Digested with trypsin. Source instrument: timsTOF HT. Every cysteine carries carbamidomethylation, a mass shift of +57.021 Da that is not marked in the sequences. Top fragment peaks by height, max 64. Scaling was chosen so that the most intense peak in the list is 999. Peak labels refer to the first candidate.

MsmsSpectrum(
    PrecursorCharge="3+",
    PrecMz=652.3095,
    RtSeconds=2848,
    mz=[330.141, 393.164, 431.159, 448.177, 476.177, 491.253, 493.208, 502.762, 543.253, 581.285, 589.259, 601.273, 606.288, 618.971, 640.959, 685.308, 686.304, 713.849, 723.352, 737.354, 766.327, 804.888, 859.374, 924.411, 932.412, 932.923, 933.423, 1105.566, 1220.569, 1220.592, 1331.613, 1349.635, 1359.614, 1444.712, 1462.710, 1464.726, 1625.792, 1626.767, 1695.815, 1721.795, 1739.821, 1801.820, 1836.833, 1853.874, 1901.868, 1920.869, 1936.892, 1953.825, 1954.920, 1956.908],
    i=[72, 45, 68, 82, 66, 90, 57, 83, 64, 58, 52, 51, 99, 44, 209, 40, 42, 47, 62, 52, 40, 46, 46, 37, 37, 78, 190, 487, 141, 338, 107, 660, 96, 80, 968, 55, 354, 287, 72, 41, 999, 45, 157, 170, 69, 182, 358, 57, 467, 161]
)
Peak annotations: 330.141 = b3, 476.177 = b4-17, 491.253 = y4, 493.208 = b4, 502.762 = y8^2, 589.259 = b5-17, 606.288 = b5, 723.352 = y12-17^2, 804.888 = y13-17^2, 1105.566 = y9, 1220.592 = b10, 1331.613 = b11-18, 1349.635 = b11, 1444.712 = y12-18, 1462.710 = y12, 1625.792 = y13, 1721.795 = y14-18, 1739.821 = y14, 1836.833 = y15-17, 1853.874 = y15, 1954.920 = p
Ranked matches:
- TNNYLEDTRLEDQSTR, 50%
- TNNYIEDTRLEDQSTR, 50%
These differ only by I and L, which have the same mass.